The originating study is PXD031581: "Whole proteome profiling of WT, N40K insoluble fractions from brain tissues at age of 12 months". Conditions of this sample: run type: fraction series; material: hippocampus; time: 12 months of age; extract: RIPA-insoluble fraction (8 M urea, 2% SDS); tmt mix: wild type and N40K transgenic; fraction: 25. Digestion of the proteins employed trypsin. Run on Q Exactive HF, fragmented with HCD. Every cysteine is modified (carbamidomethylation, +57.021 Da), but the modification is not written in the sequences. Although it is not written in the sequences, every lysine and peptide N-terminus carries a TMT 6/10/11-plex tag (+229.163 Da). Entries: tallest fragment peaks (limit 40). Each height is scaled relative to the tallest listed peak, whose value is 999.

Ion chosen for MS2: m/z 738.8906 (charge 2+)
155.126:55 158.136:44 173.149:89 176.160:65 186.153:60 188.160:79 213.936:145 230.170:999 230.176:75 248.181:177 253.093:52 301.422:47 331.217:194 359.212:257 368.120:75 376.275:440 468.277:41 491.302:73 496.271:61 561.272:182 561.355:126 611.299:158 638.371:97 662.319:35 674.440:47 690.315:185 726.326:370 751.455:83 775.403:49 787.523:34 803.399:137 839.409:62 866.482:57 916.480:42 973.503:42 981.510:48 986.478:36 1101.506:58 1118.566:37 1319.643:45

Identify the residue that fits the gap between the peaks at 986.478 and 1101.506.
The gap equals 115.028 and corresponds to aspartate (D), which has a residue mass of 115.027.

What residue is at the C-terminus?
K (lysine).

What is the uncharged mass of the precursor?
Multiplying (m/z − 1.00728) by 2 gives a neutral mass of 1475.767 Da.

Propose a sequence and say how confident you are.
#1 EHDDIFDK - confident

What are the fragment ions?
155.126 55 unknown
158.136 44 unknown
173.149 89 unknown
176.160 65 unknown
186.153 60 unknown
188.160 79 unknown
213.936 145 unknown
230.170 999 whole tag
230.176 75 unknown
248.181 177 unknown
253.093 52 int. HD
301.422 47 unknown
331.217 194 a1
359.212 257 b1
368.120 75 int. HDD
376.275 440 y1
468.277 41 a2
491.302 73 y2
496.271 61 b2
561.272 182 unknown
561.355 126 unknown
611.299 158 b3
638.371 97 y3
662.319 35 unknown
674.440 47 unknown
690.315 185 unknown
726.326 370 b4
751.455 83 y4
775.403 49 unknown
787.523 34 unknown
803.399 137 unknown
839.409 62 b5
866.482 57 y5
916.480 42 unknown
973.503 42 unknown
981.510 48 y6
986.478 36 b6
1101.506 58 b7
1118.566 37 y7
1319.643 45 unknown

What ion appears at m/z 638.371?
The signal at m/z 638.371 is annotated y3: the last 3 residues (FDK), charge 1+.